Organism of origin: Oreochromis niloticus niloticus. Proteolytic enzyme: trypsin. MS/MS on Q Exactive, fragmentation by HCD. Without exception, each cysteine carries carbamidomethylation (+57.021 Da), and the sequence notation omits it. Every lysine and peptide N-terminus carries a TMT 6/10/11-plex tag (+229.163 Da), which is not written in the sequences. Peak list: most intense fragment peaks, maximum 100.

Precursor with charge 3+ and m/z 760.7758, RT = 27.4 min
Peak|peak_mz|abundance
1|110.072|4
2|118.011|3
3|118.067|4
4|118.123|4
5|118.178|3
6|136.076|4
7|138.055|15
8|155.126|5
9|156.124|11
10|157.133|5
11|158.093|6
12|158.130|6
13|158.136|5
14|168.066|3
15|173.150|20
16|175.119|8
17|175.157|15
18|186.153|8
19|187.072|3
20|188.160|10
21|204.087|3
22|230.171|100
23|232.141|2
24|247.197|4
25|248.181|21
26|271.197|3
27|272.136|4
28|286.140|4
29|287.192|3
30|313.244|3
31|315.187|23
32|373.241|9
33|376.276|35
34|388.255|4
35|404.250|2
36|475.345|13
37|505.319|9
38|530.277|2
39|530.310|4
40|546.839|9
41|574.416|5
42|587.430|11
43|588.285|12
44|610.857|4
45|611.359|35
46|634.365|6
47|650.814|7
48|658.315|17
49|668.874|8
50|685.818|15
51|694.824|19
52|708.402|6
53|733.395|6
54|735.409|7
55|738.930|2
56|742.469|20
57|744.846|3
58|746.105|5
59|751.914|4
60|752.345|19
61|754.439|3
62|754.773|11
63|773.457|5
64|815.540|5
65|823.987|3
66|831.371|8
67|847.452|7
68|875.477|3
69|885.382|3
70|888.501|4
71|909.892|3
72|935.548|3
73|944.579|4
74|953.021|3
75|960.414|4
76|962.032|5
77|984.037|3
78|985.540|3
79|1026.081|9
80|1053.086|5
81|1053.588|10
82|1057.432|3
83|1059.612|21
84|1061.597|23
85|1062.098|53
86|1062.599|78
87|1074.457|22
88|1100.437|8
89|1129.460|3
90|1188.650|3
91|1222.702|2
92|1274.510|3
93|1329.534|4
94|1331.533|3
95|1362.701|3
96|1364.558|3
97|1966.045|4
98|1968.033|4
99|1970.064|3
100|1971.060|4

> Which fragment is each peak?
y1+ at 376.28; y2+ at 505.32; y3+ at 634.37; y4+ at 735.41; y5++ at 546.84; y6++ at 611.36; y7++ at 668.87; y8++ at 733.40; y10++ at 847.45; b1+ at 587.43; b3+ at 815.54; b4+ at 944.58; b5+ at 1059.61; b5++ at 530.31; b6+ at 1188.65; b7++ at 773.46; b8++ at 823.99; b9++ at 888.50; b10++ at 953.02; precursor-H2O+++ at 754.77; tag ion at 230.17

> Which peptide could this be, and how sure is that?
KVEEDEKTEEK
Posterior probability: 0.99

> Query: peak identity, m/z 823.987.
m/z 823.987 corresponds to b8++, i.e. the first 8 residues (KVEEDEKT), charge 2+.

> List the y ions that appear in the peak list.
y1, y2, y3, y4, y5, y6, y7, y8 and y10.